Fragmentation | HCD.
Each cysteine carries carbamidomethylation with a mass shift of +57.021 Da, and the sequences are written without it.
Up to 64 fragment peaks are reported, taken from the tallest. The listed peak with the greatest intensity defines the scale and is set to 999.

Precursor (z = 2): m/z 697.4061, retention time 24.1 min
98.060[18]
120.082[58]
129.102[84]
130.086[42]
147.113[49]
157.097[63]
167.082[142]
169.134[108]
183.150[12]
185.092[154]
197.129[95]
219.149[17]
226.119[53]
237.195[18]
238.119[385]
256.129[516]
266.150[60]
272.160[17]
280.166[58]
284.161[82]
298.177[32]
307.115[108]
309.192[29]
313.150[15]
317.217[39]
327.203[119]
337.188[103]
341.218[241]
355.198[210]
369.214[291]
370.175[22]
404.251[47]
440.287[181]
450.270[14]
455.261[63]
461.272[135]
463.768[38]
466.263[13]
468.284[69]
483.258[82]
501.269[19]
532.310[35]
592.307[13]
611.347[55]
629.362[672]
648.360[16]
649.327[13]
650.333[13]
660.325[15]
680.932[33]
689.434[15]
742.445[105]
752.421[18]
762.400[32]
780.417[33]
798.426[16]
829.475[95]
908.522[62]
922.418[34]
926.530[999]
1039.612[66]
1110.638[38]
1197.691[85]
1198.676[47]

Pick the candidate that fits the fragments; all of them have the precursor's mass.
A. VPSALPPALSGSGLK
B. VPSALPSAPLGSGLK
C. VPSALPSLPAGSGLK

C = VPSALPSLPAGSGLK. Matched fragment ions of the b and y series: 14 for A, 15 for B and 17 for C.

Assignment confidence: 99%
Fragment ions: y1 147.113 | y3 317.217 | y4 404.251 | y5 461.272 | y6 532.310 | y7 629.362 | y8 742.445 | y9 829.475 | y10 926.530 | y10(2+) 463.768 | y11 1039.612 | y12 1110.638 | y13 1197.691 | b2 197.129 | b3 284.161 | b4 355.198 | b5 468.284 | y1-18 129.102 | y1-17 130.086 | y7-18 611.347 | y10-18 908.522 | y10-17(2+) 455.261 | b3-18 266.150 | b4-18 337.188 | b5-18 450.270 | a2 169.134 | a4 327.203 | a5 440.287 | int(PS-28) 157.097 | int(PS-18) 167.082 | int(PS) 185.092 | int(PAG) 226.119 | int(PSA-18) 238.119 | int(PSA) 256.129 | int(SAL) 272.160 | int(LPS-18) 280.166 | int(LPS) 298.177 | int(PAGS) 313.150 | int(PSAL) 369.214 | int(PAGSG) 370.175 | int(PSALP) 466.263 | int(PAGSGL) 483.258